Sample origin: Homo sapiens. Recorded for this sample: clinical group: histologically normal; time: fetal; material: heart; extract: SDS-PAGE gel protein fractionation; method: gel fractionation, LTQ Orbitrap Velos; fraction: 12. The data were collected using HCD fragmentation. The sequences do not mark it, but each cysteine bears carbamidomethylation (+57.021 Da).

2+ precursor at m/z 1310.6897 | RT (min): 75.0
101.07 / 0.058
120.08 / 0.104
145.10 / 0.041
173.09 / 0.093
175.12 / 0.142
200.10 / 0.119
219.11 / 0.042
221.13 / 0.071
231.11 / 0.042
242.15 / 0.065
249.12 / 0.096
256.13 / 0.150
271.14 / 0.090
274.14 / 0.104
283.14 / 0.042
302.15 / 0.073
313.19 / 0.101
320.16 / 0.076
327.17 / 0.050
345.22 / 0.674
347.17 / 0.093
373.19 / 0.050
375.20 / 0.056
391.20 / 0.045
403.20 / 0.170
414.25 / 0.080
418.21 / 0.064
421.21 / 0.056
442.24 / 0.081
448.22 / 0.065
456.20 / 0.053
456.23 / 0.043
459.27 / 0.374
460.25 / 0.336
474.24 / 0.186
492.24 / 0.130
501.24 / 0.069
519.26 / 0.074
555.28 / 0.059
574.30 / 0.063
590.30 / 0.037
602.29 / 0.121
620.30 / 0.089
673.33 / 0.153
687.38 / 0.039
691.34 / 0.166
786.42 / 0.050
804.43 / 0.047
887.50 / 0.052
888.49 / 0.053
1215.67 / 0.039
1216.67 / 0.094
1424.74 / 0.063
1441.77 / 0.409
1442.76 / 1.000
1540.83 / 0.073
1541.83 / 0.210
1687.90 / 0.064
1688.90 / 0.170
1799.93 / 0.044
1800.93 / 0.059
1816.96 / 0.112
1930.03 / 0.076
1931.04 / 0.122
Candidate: TATFAQALQFVPETQ[+0.9840]VSLLDNGLR
Confidence: likely
Runners-up: TATFAQALQFVPETQVSLLDN[+0.9840]GLR, unlikely; TATFAQALQFVPETQVSLLDNGLR via the M+1 peak, unlikely; TATFAQALQ[+0.9840]FVPETQVSLLDNGLR, unlikely
Annotation for the leading candidate: {"101.07": "imm Q", "120.08": "imm F", "145.10": "a2", "173.09": "b2", "175.12": "y1", "200.10": "int AQ", "219.11": "int FA", "221.13": "int TF-28", "231.11": "int TF-18", "242.15": "int LQ", "249.12": "int TF", "256.13": "b3-18", "271.14": "int AQA", "274.14": "b3", "302.15": "int ATF-18", "313.19": "int QAL", "320.16": "int ATF", "345.22": "y3", "347.17": "int FAQ", "375.20": "int QFV", "391.20": "int ATFA", "403.20": "b4-18", "418.21": "int FAQA", "421.21": "b4", "442.24": "y4-17", "448.22": "int TFAQ", "459.27": "y4", "474.24": "b5-18", "492.24": "b5", "574.30": "y5", "602.29": "b6-18", "620.30": "b6", "673.33": "b7-18", "687.38": "y6", "691.34": "b7", "786.42": "b8-18", "804.43": "b8", "887.50": "y8", "1424.74": "y13-18", "1442.76": "y13", "1541.83": "y14", "1688.90": "y15", "1799.93": "y16-17", "1800.93": "y16-17 iso1", "1816.96": "y16", "1930.03": "y17", "1931.04": "y17 iso1"}